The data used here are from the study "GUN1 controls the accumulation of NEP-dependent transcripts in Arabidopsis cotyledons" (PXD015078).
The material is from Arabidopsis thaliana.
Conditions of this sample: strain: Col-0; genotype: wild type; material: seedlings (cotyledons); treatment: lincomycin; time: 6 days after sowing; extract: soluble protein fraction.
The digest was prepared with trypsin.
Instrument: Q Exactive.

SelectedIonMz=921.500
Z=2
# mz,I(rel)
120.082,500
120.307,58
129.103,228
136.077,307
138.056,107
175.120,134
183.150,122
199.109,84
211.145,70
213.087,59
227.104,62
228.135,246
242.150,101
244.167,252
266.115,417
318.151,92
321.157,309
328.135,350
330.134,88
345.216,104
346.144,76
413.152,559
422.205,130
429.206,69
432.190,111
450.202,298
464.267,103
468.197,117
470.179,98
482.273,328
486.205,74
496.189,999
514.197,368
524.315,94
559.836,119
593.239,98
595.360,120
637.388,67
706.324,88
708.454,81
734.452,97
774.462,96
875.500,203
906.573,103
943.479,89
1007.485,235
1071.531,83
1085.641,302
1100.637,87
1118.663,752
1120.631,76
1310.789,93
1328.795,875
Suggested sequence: (-17.03)-QGPM(+15.99)TPLPDVVIIHTPK - secure, 99%
Formula: C84H136N20O24S | Theoretical neutral mass: 1840.9757 Da | Share of listed intensity explained: 64% | Bonds covered: 10 of 16 | Measured neutral mass: 1840.985 Da | Residues whose order the peaks leave open: Q1-P3, P6-L7, P8-D9, P16-K17
What each peak is: 244.17: y2 | 345.22: y3 | 482.27: y4 | 595.36: y5 | 708.45: y6 | 906.57: y8 | 1118.66: y10 | 559.84: y10²⁺ | 1328.80: y12 | 266.12: b3 | 413.15: b4 | 514.20: b5 | 129.10: y1-H2O | 464.27: y4-H2O | 1310.79: y12-H2O | 450.20: b5-CH4SO | 496.19: b5-H2O | 593.24: b6-H2O | 706.32: b7-H2O | 486.21: a5 | 183.15: int. PL-CO | 199.11: int. TP | 211.15: int. PL | 213.09: int. PD | 328.14: int. PM(+15.99)T-H2O | 346.14: int. PM(+15.99)T | 524.32: int. PDVVI